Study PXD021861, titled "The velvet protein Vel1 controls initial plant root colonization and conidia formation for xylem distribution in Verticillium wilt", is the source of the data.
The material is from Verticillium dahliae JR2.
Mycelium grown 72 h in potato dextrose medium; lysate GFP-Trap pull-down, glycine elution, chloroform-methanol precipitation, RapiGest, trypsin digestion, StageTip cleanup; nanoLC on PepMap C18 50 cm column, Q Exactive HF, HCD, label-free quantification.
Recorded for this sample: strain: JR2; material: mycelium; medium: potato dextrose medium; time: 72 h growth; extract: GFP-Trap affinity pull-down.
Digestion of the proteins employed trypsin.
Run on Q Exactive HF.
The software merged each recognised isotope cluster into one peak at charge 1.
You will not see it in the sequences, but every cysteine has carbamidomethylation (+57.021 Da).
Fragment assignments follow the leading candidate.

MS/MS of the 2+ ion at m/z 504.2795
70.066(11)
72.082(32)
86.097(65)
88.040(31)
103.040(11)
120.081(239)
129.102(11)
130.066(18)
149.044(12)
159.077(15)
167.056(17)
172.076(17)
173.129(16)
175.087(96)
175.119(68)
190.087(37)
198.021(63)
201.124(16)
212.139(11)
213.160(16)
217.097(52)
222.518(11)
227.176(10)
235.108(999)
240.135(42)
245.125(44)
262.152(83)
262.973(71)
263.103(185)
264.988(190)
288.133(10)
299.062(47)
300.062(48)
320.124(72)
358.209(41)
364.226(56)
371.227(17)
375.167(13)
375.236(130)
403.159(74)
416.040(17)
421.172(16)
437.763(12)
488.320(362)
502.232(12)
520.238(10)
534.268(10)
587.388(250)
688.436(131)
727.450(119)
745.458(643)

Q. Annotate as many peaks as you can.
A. 72.082 immonium V, 86.097 immonium L/I, 88.040 a1, 120.081 immonium F, 159.077 internal GT, 173.129 internal TV-CO, 175.119 y1, 201.124 internal TV, 213.160 internal VL, 227.176 internal LL, 235.108 a2, 245.125 y2-NH3, 262.152 y2, 263.103 b2, 320.124 b3, 358.209 y3-NH3, 364.226 y7-H2O++, 371.227 internal GTVL, 375.236 y3, 403.159 b4-H2O, 421.172 b4, 437.763 y8-H2O++, 488.320 y4, 502.232 b5-H2O, 520.238 b5, 587.388 y5, 688.436 y6, 727.450 y7-H2O, 745.458 y7

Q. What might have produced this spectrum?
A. {"DFGTVLLSR": "99%"}